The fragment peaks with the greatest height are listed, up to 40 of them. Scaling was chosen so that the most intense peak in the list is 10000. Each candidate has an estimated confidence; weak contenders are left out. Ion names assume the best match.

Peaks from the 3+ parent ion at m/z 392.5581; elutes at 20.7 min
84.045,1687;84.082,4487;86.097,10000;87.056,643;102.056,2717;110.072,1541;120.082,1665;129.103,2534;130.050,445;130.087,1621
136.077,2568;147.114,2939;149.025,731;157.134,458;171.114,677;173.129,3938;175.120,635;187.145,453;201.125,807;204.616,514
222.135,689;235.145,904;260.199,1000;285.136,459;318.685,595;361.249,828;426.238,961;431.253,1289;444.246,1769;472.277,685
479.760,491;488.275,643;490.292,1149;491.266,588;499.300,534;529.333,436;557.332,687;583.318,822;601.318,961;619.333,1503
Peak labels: 147.11 [y1] | 260.20 [y2] | 361.25 [y3] | 490.29 [y4] | 619.33 [y5] | 444.25 [b4] | 557.33 [b5] | 129.10 [y1-H2O] | 130.09 [y1-NH3] | 472.28 [y4-H2O] | 601.32 [y5-H2O] | 426.24 [b4-H2O] | 173.13 [internal SL-CO] | 201.13 [internal SL] | 84.05 [imm E-H2O] | 84.08 [imm K-NH3] | 86.10 [imm L/I] | 102.06 [imm E]
Proposed peptide: KVESLEETLK (99%)
Modified residues: none
Formula: C51H90N12O19
Theoretical neutral mass: 1174.6445 Da
Explained intensity: 69%
Backbone bonds with an ion: 6 of 9
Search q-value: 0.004

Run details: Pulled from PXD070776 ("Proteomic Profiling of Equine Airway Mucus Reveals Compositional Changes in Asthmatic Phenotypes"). organism=Equus caballus. The study asks how the protein composition of airway mucus changes in equine asthma. Mucus was isolated from bronchoalveolar lavage fluid of healthy horses and of horses with mild to moderate or severe asthma, mostly in technical triplicate, and quantified by label-free proteomics. Experimental condition: material: airway mucus from bronchoalveolar lavage fluid; extract: Alcian Blue precipitated mucus pellet, FASP tryptic digest. Proteolysis: trypsin. MS/MS on Q Exactive HF, fragmentation by HCD.